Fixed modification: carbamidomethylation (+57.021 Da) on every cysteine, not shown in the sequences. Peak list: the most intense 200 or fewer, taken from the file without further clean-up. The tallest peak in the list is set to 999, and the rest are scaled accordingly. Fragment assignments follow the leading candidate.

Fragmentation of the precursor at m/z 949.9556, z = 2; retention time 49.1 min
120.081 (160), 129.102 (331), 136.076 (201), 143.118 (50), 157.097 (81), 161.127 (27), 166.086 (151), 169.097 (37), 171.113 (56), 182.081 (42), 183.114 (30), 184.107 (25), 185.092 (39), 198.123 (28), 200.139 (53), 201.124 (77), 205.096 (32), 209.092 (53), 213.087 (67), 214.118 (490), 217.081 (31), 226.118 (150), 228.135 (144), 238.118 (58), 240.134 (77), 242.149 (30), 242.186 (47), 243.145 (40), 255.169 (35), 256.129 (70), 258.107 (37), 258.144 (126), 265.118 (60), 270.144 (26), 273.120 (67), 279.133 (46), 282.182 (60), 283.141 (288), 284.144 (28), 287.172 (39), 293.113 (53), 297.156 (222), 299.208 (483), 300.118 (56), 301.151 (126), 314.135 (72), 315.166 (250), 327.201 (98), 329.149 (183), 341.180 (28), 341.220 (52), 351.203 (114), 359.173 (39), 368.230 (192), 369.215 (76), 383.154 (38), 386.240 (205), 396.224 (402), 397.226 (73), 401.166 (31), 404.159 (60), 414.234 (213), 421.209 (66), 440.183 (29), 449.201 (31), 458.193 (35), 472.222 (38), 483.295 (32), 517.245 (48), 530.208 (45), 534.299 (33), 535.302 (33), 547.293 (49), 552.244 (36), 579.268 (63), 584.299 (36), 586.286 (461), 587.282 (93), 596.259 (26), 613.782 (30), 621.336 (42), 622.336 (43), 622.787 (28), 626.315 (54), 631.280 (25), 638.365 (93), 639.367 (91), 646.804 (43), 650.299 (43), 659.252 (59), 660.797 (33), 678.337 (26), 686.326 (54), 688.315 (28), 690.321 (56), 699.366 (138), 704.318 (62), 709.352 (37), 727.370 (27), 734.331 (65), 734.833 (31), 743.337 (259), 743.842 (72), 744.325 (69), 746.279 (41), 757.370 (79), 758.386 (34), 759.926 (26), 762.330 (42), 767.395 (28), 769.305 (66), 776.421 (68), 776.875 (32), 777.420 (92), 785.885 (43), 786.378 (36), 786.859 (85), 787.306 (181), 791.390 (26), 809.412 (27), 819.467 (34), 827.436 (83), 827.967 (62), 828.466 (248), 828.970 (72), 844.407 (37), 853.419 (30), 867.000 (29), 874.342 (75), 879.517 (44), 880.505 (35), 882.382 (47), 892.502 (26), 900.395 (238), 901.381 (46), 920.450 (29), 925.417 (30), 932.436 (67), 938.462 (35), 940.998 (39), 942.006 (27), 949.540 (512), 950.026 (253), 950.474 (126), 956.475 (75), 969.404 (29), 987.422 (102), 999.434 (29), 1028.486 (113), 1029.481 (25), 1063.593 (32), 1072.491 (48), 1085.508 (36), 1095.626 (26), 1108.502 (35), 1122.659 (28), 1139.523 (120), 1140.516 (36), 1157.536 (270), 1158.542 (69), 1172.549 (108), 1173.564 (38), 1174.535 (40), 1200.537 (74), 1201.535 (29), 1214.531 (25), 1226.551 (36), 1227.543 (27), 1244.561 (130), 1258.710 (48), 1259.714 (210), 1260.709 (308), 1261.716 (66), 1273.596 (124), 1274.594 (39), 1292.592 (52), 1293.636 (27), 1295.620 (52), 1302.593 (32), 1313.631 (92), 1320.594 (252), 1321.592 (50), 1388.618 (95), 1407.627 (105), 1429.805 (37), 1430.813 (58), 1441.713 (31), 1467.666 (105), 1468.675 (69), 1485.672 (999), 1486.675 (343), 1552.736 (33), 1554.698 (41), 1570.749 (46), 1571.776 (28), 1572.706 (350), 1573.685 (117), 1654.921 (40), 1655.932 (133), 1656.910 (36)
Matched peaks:
166.086  y1
329.149  y2
458.193  y3
586.286  y4
699.366  y5
827.436  y6
956.475  y7
1085.508  y8
1172.549  y9
1273.596  y10
1388.618  y11
1485.672  y12
743.337  y12++
1572.706  y13
786.859  y13++
157.097  b2
214.118  b3
327.201  b4
414.234  b5
626.315  b7
727.370  b8
1072.491  b11
1200.537  b12
1313.631  b13
1441.713  b14
1570.749  b15
785.885  b15++
440.183  y3-H2O
809.412  y6-H2O
938.462  y7-H2O
1467.666  y12-H2O
734.331  y12-H2O++
1554.698  y13-H2O
396.224  b5-H2O
709.352  b8-H2O
925.417  b10-H2O
1295.620  b13-H2O
1552.736  b15-H2O
776.875  b15-H2O++
129.102  a2
299.208  a4
386.240  a5
143.118  internal GL-CO
171.113  internal GL
183.114  internal LS-H2O
185.092  internal SP
201.124  internal LS
213.087  internal PD
217.081  internal DT
228.135  internal GGL
240.134  internal KE-H2O
242.149  internal QI
242.186  internal IK
258.107  internal EQ
258.144  internal KE
265.118  internal EY-CO
293.113  internal EY
300.118  internal SPD
314.135  internal PDT
315.166  internal GGLS
401.166  internal SPDT
421.209  internal KEY
530.208  internal PDTSE
659.252  internal PDTSEE
120.081  imm. F
136.076  imm. Y
397.226  b5-H2O M+1
734.833  y12-H2O++ M+1
743.842  y12++ M+1
1201.535  b12 M+1
1274.594  y10 M+1
1468.675  y12-H2O M+1
1486.675  y12 M+1
Peptide candidates:
1) VGGLSPDTSEEQIKEYF 99%
Elemental formula: C84H127N19O31
Theoretical neutral mass: 1897.8945 Da
Cleavages seen: 15 of 16
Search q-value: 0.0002
Source protein: Heterogeneous nuclear ribonucleoprotein D-like (HNRNPDL, O14979)
Organism: Homo sapiens
Order taken from the database: V1-G2

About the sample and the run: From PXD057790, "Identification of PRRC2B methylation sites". Sample species: Homo sapiens. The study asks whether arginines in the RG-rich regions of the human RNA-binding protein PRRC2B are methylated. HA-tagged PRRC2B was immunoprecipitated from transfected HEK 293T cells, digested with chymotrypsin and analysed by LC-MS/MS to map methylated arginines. The proteins had been digested by chymotrypsin. Instrument used: Q Exactive. Fragmentation used: HCD.